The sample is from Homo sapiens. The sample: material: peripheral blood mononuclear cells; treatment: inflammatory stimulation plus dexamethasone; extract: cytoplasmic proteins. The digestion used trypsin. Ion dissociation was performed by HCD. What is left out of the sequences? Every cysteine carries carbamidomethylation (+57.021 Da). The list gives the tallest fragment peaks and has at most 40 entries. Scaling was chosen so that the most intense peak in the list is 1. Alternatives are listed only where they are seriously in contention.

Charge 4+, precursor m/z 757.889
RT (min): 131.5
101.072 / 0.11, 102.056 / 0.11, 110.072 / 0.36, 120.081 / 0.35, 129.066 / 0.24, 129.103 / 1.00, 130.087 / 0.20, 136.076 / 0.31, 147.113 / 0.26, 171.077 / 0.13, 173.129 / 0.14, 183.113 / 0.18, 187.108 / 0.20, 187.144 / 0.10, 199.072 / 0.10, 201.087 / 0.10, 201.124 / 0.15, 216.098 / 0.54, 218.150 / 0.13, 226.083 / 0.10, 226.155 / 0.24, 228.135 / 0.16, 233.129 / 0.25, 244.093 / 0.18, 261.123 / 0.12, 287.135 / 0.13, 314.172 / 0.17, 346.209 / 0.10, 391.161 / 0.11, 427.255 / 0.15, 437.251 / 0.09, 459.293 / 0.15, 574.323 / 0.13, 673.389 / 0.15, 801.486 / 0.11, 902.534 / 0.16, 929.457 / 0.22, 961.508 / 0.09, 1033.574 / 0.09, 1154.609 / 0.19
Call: TNAENEFVTIKKDVDGAYMTKVDLQAK, 0.90
Modifications: none | Chemical formula: C132H214N34O45S | Share of listed intensity explained: 59% | Backbone bonds with an ion: 11 of 26 | Source protein: Keratin, type II cytoskeletal 1 (KRT1, P04264)
Fragment assignments:
* 101.072 = Imm-Q
* 102.056 = Imm-E
* 120.081 = Imm-F
* 129.103 = y1-H2O
* 130.087 = y1-NH3
* 136.076 = Imm-Y
* 147.113 = y1
* 199.072 = b2-NH3
* 201.124 = y2-NH3
* 216.098 = b2
* 218.150 = y2
* 244.093 = internal DGA
* 287.135 = b3
* 346.209 = y3
* 391.161 = internal NEF
* 459.293 = y4
* 574.323 = y5
* 673.389 = y6
* 801.486 = y7
* 902.534 = y8
* 1033.574 = y9